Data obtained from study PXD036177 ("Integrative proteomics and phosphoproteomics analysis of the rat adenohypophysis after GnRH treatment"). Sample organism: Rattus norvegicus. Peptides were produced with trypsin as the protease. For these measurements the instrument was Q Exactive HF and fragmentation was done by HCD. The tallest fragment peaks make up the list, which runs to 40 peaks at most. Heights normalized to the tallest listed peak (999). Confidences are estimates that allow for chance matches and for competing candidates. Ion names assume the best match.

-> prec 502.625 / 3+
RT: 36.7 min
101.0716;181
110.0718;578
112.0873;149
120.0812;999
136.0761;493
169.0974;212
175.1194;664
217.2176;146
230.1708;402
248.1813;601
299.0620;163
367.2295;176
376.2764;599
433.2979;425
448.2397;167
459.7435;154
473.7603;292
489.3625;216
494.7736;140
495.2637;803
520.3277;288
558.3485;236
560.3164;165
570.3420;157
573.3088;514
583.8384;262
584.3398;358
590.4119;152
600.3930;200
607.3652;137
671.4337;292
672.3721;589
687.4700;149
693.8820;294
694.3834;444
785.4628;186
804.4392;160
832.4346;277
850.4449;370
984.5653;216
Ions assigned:
m/z 230.1708: whole tag
m/z 376.2764: y1
m/z 433.2979: y2
m/z 520.3277: y3
m/z 573.3088: b3
m/z 607.3652: y4
m/z 672.3721: b4
m/z 785.4628: b5
Sequence: (+229.16)-DIDVLNSSGK(+229.16)
Certainty: confident, 99%
Alternatives: -
Mods: a TMT 6/10/11-plex tag on the N-terminus and a TMT 6/10/11-plex tag on K10
Intensity explained: 24%
Protein match: SWI/SNF related, matrix associated, actin dependent regulator of chromatin, subfamily a, member 1 (Smarca1, A0A8I5YCJ3)
Stretches of unproven order: D1-D3